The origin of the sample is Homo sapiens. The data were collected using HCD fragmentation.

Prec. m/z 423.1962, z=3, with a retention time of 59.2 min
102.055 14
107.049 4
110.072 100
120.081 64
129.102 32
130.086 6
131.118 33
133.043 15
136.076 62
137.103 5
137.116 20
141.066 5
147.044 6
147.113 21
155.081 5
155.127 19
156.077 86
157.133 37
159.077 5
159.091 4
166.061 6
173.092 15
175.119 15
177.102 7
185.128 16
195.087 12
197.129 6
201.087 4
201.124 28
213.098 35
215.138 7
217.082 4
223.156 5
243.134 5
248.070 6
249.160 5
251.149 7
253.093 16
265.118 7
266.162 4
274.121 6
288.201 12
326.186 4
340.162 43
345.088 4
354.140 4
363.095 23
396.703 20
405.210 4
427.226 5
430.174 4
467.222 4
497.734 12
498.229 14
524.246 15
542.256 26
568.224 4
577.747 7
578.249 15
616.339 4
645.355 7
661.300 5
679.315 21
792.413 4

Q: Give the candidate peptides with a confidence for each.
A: LC[Carbamidomethyl]SDIHDTLGH
How sure: near certain

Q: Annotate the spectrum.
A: H immonium = 110.072 | C(cam) immonium = 133.043 | y_1 = 156.077 | y_2-H2O = 195.087 | y_2 = 213.098 | b_2 = 274.121 | y_3 = 326.186 | y_6++ = 340.162 | int C[Carbamidomethyl]SD-H2O = 345.088 | int HDT = 354.140 | int C[Carbamidomethyl]SD = 363.095 | y_7++ = 396.703 | y_4 = 427.226 | int IHDT = 467.222 | y_9++ = 497.734 | y_5-H2O = 524.246 | y_5 = 542.256 | y_10++ = 577.747 | y_6-H2O = 661.300 | y_6 = 679.315

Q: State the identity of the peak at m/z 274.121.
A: Peak at m/z 274.121, assigned b_2: the first 2 residues (LC), charge 1+.

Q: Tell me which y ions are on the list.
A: y1, y2, y3, y4, y5, y6, y7, y9 and y10.

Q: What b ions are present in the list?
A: b2.